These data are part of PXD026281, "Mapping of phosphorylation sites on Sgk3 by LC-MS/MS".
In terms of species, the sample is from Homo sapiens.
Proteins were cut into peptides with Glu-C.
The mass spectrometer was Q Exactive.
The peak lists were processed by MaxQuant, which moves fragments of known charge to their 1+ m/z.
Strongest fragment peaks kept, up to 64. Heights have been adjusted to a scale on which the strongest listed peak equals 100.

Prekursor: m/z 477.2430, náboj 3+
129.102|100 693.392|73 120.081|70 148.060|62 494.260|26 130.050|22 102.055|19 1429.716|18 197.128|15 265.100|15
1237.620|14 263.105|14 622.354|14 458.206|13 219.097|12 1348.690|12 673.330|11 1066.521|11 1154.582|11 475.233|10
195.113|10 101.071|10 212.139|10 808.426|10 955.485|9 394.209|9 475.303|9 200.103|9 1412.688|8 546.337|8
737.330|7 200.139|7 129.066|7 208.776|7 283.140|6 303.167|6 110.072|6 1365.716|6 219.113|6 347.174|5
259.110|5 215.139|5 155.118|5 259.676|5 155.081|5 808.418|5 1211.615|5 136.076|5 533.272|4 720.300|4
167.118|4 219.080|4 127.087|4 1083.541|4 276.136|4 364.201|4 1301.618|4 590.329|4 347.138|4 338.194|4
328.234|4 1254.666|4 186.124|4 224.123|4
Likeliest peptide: KM(ox)AQFDAKKFAE (99%)
Modifications: oxidation on M2
Chemical formula: C64H100N16O19S
Theoretical neutral mass: 1428.7071 Da
Error: +0.0 ppm
Share of listed intensity explained: 66%
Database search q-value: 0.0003
Protein: Elongation factor 1-gamma (EEF1G, P26641)
Location: 212-223
Organism: Homo sapiens
Measured neutral mass: 1428.707 Da
Fragment annotation: y6 693.392; Imm-F 120.081; y1 148.060; y4 494.260; y1-18 130.050; Imm-E 102.055; p 1429.716; y11-64 1237.620; FD internal 263.105; y5 622.354; b4-17 458.206; y2 219.097; b6-64 673.330; y9-17 1066.521; y10 1154.582; b4 475.233; Imm-Q 101.071; b2-64 212.139; y8 955.485; AKKF internal 475.303; AQ internal 200.103; b6 737.330; AK internal 200.139; y5-17^2 303.167; FA internal 219.113; b3 347.174; b2-17 259.110; y7 808.418; b10 1211.615; y9-18^2 533.272; b6-17 720.300; M(ox)A internal 219.080; y9 1083.541; b2 276.136; y11 1301.618; M(ox)AQ internal 347.138; y6-18^2 338.194; AKK internal 328.234